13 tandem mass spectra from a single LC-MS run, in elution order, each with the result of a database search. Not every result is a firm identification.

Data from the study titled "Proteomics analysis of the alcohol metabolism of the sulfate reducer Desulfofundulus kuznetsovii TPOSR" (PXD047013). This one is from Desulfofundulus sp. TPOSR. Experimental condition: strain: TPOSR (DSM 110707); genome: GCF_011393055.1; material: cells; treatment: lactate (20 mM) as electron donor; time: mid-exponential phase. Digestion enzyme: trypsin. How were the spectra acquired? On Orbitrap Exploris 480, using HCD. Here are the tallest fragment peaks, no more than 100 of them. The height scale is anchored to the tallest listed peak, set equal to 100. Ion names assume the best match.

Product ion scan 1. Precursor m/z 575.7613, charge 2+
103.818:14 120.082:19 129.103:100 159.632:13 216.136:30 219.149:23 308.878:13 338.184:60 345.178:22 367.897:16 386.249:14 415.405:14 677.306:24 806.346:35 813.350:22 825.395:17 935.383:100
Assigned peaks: y2 +YR (338.184) | y5 +AH(ox)D (677.306) | y6 +E (806.346) | y7 +E (935.383) | b2 +SK (216.136) | b3 +E (345.178) | b7 (813.350)
Leading candidate: SKEEAH(ox)DYR, probability 0.70

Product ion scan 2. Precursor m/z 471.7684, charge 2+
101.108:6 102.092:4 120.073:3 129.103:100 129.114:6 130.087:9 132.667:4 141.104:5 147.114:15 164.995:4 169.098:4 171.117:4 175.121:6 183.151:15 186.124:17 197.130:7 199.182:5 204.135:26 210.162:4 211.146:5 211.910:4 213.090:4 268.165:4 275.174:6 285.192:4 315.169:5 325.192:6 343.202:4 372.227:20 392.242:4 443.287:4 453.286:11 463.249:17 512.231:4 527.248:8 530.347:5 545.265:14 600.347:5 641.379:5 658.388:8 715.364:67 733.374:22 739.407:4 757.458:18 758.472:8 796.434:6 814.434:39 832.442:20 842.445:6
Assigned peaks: y1 +K (147.114) | y2 +G (204.135) | y5 +ET(-h2o)E (545.265) | y7 +GI (715.364) | y8 +V (814.434) | b3 +KVG (285.192) | b7 (739.407) | b8 +G (796.434) | y1-H2O (129.103) | y1-NH3 (130.087) | y2-H2O (186.124) | y3-H2O (315.169) | y5-H2O (527.248) | b2-H2O (210.162) | b2-NH3 (211.146) | b3-NH3 (268.165) | a1 (101.108) | p-NH3^2+ (463.249) | internal ET(-h2o) (213.090)
Leading candidate: KVGIET(-h2o)EGK, probability 0.35 or KVGIETE(-h2o)GK, probability 0.35 or KVGIE(-h2o)TEGK, probability 0.20
Source protein: Carbon monoxide dehydrogenase (SAMN02745219_00981, A0A1M6DNC7)
Protein positions: 150-158

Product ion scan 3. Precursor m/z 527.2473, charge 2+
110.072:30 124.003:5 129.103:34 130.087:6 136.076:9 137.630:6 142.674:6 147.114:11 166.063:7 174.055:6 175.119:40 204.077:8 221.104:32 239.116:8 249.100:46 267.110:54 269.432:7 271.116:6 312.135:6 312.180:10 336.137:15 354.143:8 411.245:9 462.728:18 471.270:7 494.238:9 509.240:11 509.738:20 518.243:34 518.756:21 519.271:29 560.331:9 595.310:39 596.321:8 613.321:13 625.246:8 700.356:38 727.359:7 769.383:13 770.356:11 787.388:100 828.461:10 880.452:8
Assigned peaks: y1 +R (175.119) | y2 +H (312.180) | y3 +V (411.245) | y4 +W(ox) (613.321) | y5 +S (700.356) | y6 +S (787.388) | y7^2+ +H (462.728) | b2 +EH (267.110) | b3 +S (354.143) | y4-H2O (595.310) | y6-H2O (769.383) | y6-NH3 (770.356) | b2-H2O (249.100) | b3-H2O (336.137) | b5-H2O (625.246) | a2 (239.116) | p-H2O^2+ (518.243) | immonium H (110.072)
Leading candidate: EHSSW(ox)VHR, probability 0.90
Mods: oxidation on W5
Residues whose order the peaks leave open: none

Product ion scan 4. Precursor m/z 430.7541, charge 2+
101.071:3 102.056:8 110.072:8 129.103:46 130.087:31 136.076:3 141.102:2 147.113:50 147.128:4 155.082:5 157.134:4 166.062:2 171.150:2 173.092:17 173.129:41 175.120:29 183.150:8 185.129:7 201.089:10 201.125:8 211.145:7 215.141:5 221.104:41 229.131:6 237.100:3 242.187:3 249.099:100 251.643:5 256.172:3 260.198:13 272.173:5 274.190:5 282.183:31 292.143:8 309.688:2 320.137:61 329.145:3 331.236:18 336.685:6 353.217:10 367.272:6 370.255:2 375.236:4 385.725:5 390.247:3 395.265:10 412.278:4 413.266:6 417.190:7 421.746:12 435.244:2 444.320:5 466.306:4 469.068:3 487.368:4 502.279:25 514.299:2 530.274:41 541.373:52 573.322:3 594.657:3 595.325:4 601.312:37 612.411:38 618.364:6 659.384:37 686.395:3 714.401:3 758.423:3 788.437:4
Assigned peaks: y1 +K (147.113) | y2 +I (260.198) | y3 +A (331.236) | y4 +I (444.320) | y5 +P (541.373) | y6 +A (612.411) | y7^2+ +H (375.236) | b2 +(pyro)-EH (249.099) | b3 +A (320.137) | b4 +P (417.190) | b5 +I (530.274) | b6 +A (601.312) | b7 +I (714.401) | y1-H2O (129.103) | y1-NH3 (130.087) | y2-H2O (242.187) | a2 (221.104) | a3 (292.143) | a5 (502.279) | p-H2O^2+ (421.746) | internal IA-CO (157.134) | internal PI-CO (183.150) | internal IA (185.129) | internal PI (211.145) | internal API (282.183) | internal APIA (353.217) | internal PIAI (395.265) | immonium E (102.056) | immonium H (110.072)
Leading candidate: (pyro)-EHAPIAIK, probability 0.90
Mods: cyclisation to pyroglutamate on the N-terminus
Source protein: 3-isopropylmalate dehydratase small subunit (leuD, A0A6N7IMT0)
Protein positions: 69-76
Residues whose order the peaks leave open: none

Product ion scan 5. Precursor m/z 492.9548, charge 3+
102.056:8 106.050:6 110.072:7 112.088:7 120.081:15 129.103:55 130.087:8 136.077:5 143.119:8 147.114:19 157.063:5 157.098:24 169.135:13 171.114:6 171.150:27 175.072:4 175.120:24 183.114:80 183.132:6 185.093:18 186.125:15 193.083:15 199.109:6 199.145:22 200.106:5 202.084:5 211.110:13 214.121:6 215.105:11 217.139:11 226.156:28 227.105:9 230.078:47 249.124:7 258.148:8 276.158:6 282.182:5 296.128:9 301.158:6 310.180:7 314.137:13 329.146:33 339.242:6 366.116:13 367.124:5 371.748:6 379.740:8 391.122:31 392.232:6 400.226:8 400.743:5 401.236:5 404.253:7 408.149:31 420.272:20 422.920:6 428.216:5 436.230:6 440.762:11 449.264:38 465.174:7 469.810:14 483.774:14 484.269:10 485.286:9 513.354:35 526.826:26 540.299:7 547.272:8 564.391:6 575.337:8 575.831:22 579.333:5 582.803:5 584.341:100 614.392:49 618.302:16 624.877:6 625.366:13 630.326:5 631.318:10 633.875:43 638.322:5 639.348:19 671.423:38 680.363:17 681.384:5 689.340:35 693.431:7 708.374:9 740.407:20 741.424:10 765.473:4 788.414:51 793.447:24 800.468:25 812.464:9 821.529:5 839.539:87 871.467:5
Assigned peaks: y1 +K (147.114) | y2 +E (276.158) | y3 +K (404.253) | y5 +PI (614.392) | y6^2+ +K (371.748) | y7 +P (839.539) | y7^2+ (420.272) | y8^2+ +V (469.810) | y9^2+ +N (526.826) | y10^2+ +D (584.341) | y11^2+ +V (633.875) | y11^3+ (422.920) | b2 +(pyro)-EV (211.110) | b3 +V (310.180) | b6 +DNV (638.322) | y1-H2O (129.103) | y1-NH3 (130.087) | y2-H2O (258.148) | y7-H2O (821.529) | y10-H2O^2+ (575.337) | y10-NH3^2+ (575.831) | y11-H2O^2+ (624.877) | y11-NH3^2+ (625.366) | a2 (183.114) | a3 (282.182) | internal VDN (329.146) | internal KPI (339.242) | internal VVDN (428.216) | internal PKPIK (564.391) | internal PKPIKE (693.431) | immonium E (102.056)
Leading candidate: (pyro)-EVVDNVPKPIKEK, probability 0.75

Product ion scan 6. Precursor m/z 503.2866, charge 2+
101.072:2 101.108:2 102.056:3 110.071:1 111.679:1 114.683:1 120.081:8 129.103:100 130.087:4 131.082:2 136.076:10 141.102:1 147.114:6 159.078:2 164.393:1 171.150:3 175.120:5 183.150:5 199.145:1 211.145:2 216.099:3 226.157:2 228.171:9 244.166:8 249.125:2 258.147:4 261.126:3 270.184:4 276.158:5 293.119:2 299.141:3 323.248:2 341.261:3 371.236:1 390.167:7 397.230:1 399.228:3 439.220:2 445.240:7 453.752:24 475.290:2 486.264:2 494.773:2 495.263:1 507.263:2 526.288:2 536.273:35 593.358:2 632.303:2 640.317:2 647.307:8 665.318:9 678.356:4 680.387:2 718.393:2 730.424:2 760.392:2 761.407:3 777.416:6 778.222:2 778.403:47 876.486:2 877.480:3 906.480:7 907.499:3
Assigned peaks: y1 +K (147.114) | y2 +E (276.158) | y3 +Y (439.220) | y4 +P (536.273) | y5 +E (665.318) | y6 +L (778.403) | y7^2+ +K (453.752) | b2 +VK (228.171) | b3 +L (341.261) | b6 +EPY (730.424) | y1-H2O (129.103) | y1-NH3 (130.087) | y2-H2O (258.147) | y5-H2O (647.307) | y6-H2O (760.392) | y7-NH3^2+ (445.240) | b2-NH3 (211.145) | b3-H2O (323.248) | p-NH3^2+ (494.773) | internal PY (261.126) | internal EPY (390.167) | immonium K (101.108) | immonium E (102.056) | immonium Y (136.076)
Leading candidate: VKLEPYEK, probability 0.99
Mods: none
Source protein: Uncharacterized conserved protein, DUF1015 family (SAMN02745219_02445, A0A1M6IWM8)
Protein positions: 112-119
Specificity: one end was not made by the enzyme
Residues whose order the peaks leave open: none

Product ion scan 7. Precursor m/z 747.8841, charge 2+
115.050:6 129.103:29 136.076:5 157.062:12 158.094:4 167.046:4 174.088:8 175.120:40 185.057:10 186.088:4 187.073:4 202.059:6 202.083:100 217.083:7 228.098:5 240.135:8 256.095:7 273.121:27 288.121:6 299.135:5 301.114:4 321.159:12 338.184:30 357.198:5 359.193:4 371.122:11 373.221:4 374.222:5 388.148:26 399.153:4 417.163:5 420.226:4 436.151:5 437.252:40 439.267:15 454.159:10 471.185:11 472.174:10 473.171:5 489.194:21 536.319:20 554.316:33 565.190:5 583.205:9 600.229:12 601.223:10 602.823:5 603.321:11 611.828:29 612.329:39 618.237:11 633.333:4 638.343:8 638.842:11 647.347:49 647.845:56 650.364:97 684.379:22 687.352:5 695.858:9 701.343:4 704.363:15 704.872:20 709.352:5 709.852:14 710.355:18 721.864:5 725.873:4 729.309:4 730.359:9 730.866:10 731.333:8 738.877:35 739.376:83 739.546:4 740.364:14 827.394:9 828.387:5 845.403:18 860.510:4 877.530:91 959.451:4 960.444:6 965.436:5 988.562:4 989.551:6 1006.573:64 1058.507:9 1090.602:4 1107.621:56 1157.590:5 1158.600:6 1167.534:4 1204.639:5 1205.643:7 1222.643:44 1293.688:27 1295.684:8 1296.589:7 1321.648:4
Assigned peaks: y1 +R (175.120) | y2 +Y (338.184) | y3 +V (437.252) | y4 +V (536.319) | y5 +N (650.364) | y7 +KV (877.530) | y7^2+ (439.267) | y8 +E (1006.573) | y9 +T (1107.621) | y9^2+ (554.316) | y10 +D (1222.643) | y10^2+ (611.828) | y11 +A (1293.688) | y11^2+ (647.347) | y12^2+ +N (704.363) | b2 +SN (202.083) | b3 +A (273.121) | b4 +D (388.148) | b5 +T (489.194) | b6 +E (618.237) | b8 +KV (845.403) | b9 +N (959.451) | b10 +V (1058.507) | b11 +V (1157.590) | y1-NH3 (158.094) | y2-NH3 (321.159) | y3-NH3 (420.226) | y5-NH3 (633.333) | y7-NH3 (860.510) | y8-H2O (988.562) | y8-NH3 (989.551) | y9-NH3 (1090.602) | y10-H2O (1204.639) | y10-H2O^2+ (602.823) | y10-NH3^2+ (603.321) | y11-H2O^2+ (638.343) | y12-NH3^2+ (695.858) | b2-NH3 (185.057) | b3-NH3 (256.095) | b4-NH3 (371.122) | b5-H2O (471.185) | b5-NH3 (472.174) | b6-H2O (600.229) | b7-NH3 (729.309) | b8-H2O (827.394) | a2 (174.088) | p-H2O^2+ (738.877) | p-NH3^2+ (739.376) | internal NA (186.088) | internal AD (187.073) | internal DT (217.083) | internal ADT (288.121) | internal NAD (301.114) | internal TEK (359.193) | internal ADTE (417.163) | immonium Y (136.076) | y10^2+ isotope (612.329) | y11-H2O^2+ isotope (638.842) | y11^2+ isotope (647.845) | b11 isotope (1158.600) | y10-H2O isotope (1205.643)
Leading candidate: SNADTEKVNVVYR, probability 0.99
Mods: none
Source protein: Ribosome hibernation promoting factor (hpf, A0A1M6BYM2)
Protein positions: 148-160
Specificity: one end was not made by the enzyme
Residues whose order the peaks leave open: K7-V8

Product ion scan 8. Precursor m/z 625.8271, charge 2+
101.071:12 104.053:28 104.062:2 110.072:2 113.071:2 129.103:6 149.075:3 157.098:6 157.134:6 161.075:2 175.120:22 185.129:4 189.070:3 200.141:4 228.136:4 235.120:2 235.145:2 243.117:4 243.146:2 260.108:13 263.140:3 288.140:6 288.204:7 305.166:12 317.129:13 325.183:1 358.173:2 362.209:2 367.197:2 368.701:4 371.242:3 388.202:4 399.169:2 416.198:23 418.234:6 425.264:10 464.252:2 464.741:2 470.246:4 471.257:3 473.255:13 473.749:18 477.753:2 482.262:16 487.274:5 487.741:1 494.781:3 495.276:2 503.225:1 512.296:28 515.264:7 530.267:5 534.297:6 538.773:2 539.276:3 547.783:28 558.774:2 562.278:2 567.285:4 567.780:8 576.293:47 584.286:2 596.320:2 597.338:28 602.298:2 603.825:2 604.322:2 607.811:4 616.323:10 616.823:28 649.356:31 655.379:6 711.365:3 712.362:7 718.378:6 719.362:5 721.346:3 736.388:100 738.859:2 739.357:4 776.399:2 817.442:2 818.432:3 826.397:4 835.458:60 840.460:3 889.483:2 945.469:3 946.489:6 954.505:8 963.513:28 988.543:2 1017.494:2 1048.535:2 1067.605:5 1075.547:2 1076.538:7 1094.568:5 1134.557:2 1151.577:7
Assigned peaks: y1 +R (175.120) | y2 +I (288.204) | y3 +H (425.264) | y4 +S (512.296) | y5 +H (649.356) | y5^2+ (325.183) | y6 +S (736.388) | y6^2+ (368.701) | y7 +V (835.458) | y7^2+ (418.234) | y8 +Q (963.513) | y8^2+ (482.262) | y9 +M (1094.568) | y9^2+ (547.783) | y10 +G (1151.577) | y10^2+ (576.293) | b2 +VG (157.098) | b3 +M (288.140) | b4 +Q (416.198) | b5 +V (515.264) | b6 +S (602.298) | b7 +H (739.357) | b8 +S (826.397) | b10 +HI (1076.538) | b10^2+ (538.773) | y4-NH3 (495.276) | y6-H2O (718.378) | y6-NH3 (719.362) | y7-H2O (817.442) | y7-NH3 (818.432) | y8-NH3 (946.489) | y8-H2O^2+ (473.255) | y8-NH3^2+ (473.749) | y9-NH3^2+ (539.276) | y10-NH3 (1134.557) | y10-H2O^2+ (567.285) | y10-NH3^2+ (567.780) | b4-NH3 (399.169) | b6-H2O (584.286) | b7-H2O (721.346) | a2 (129.103) | a4 (388.202) | a5 (487.274) | a7 (711.365) | a10 (1048.535) | p-H2O^2+ (616.823) | internal GM-CO (161.075) | internal GM (189.070) | internal QV-CO (200.141) | internal QV (228.136) | internal MQ (260.108) | internal GMQ (317.129) | immonium Q (101.071) | immonium M (104.053) | immonium H (110.072)
Leading candidate: VGMQVSHSHIR, probability 0.99
Mods: none
Source protein: Large ribosomal subunit protein bL28 (rpmB, A0A1M6KG55)
Protein positions: 14-24
Specificity: one end was not made by the enzyme
Residues whose order the peaks leave open: none

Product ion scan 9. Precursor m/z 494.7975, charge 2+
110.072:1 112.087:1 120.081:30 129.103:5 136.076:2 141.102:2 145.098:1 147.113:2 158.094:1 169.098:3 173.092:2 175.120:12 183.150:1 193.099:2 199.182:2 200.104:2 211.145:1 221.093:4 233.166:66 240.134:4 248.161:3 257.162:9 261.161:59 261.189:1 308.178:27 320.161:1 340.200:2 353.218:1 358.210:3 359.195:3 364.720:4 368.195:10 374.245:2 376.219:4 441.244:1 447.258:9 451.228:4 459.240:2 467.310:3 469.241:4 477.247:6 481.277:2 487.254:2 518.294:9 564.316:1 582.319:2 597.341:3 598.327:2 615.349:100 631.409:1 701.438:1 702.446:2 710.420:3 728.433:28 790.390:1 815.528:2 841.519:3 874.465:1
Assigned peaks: y1 +K (147.113) | y2 +T (248.161) | y3 +Q (376.219) | y4 +A (447.258) | y5 +A (518.294) | y6 +P (615.349) | y6^2+ (308.178) | y7 +L (728.433) | y7^2+ (364.720) | y8 +L (841.519) | b2 +FL (261.161) | b3 +L (374.245) | y1-H2O (129.103) | y3-H2O (358.210) | y3-NH3 (359.195) | y6-H2O (597.341) | y6-NH3 (598.327) | y7-H2O (710.420) | a2 (233.166) | internal PA-CO (141.102) | internal PA (169.098) | internal LP-CO (183.150) | internal AQ (200.104) | internal LP (211.145) | internal PAA (240.134) | internal LPAA (353.218) | internal PAAQ (368.195) | internal PAAQT (469.241) | immonium F (120.081)
Leading candidate: FLLPAAQTK, probability 0.99
Mods: none
Specificity: one end was not made by the enzyme
Residues whose order the peaks leave open: none

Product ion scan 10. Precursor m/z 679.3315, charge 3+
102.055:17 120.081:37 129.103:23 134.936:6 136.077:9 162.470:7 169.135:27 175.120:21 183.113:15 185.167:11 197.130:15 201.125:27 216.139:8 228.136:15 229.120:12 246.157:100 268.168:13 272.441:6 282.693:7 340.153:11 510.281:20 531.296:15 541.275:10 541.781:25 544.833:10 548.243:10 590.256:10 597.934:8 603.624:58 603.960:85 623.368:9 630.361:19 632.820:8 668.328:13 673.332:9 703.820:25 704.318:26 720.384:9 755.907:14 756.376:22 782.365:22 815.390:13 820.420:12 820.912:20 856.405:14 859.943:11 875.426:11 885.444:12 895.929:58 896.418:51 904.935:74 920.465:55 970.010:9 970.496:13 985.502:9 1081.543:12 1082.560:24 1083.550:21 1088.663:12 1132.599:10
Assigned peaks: y1 +R (175.120) | y2 +A (246.157) | y5 +LGD (531.296) | y6 +V (630.361) | y14^2+ (756.376) | y16^2+ +AE (856.405) | y17^2+ +P (904.935) | y17^3+ (603.624) | b3 +GGL (228.136) | y17-H2O^2+ (895.929) | y17-NH3^2+ (896.418) | p-H2O^3+ (673.332) | internal GLP (268.168) | immonium E (102.055) | immonium Y (136.077) | y17^3+ isotope (603.960)
Leading candidate: GGLPAEAALYNPVDVLGDAR with a calcium ion in place of two protons (+37.947 Da); the site is not settled, probability 0.40

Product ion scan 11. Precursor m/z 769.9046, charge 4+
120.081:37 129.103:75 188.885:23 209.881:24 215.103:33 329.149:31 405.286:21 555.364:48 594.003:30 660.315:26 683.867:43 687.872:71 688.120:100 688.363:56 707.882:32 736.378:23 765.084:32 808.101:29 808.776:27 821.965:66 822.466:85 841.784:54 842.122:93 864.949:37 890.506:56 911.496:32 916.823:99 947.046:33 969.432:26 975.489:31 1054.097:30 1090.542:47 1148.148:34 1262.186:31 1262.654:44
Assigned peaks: y15^2+ (821.965) | y16^2+ +H (890.506) | y16^3+ (594.003) | y17^2+ +L (947.046) | y19^2+ +DV (1054.097) | y20^3+ +W (765.084) | y21^3+ +E (808.101) | y22^2+ +T (1262.186) | y22^3+ (841.784) | y24^3+ +PQ (916.823) | y24^4+ (687.872) | b2 +VD (215.103) | b3 +N (329.149) | y24^4+ isotope (688.120) | y15^2+ isotope (822.466) | y22^3+ isotope (842.122)
Leading candidate: VDNPQTEWDVLHGLILAYREGD(me)VPVAR, probability 0.15 or VDNPQTEWDVLHGLILAYREGDVPVAR(me), probability 0.15 or VDNPQTEWDVLHGLILAYRE(me)GDVPVAR, probability 0.05

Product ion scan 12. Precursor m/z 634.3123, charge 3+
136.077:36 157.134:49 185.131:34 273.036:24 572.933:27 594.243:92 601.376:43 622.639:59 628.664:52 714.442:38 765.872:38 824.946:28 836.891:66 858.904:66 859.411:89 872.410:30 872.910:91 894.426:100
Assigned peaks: y5 (601.376) | y6 +I (714.442) | y13^2+ (765.872) | y15^2+ +GE (858.904) | y16^2+ +A (894.426) | b2 +LA (185.131) | a2 (157.134) | immonium Y (136.077) | y15^2+ isotope (859.411)
Leading candidate: LAGEATWYAADIIEAIR, carrying a calcium ion in place of two protons (+37.947 Da) at an undetermined site, probability 0.25

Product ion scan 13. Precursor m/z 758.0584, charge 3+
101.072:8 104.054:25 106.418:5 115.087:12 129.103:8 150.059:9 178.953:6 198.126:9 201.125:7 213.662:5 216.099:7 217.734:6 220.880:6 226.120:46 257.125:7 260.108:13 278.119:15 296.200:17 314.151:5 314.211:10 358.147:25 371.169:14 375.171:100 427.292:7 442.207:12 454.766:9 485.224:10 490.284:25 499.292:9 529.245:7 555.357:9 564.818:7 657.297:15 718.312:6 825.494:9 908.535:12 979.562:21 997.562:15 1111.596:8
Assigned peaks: y1 +M (150.059) | y2 +Q (278.119) | y3 +P (375.171) | b2 +LS (201.125) | b3 +I (314.211) | b4 +L (427.292) | b5 +Q (555.357) | b8 +QAA (825.494) | b10 +TA (997.562) | y2-H2O (260.108) | y3-NH3 (358.147) | y4-H2O (485.224) | b3-H2O (296.200) | b9-H2O (908.535) | b10-H2O (979.562) | internal QP-CO (198.126) | internal QP (226.120) | internal QQ (257.125) | internal QAN (314.151) | internal NQQ (371.169) | internal QANQ (442.207) | immonium Q (101.072) | immonium M (104.054)
Leading candidate: LSILQQAATAM(ox)LAQANQQPQM, probability 0.90
Mods: oxidation on M11
Source protein: Flagellin (SAMN02745219_02768, A0A1M6K292)
Protein positions: 373-393
Specificity: one end was not made by the enzyme
Residues whose order the peaks leave open: L1-S2, Q6-A8, T9-A10, M11-Q18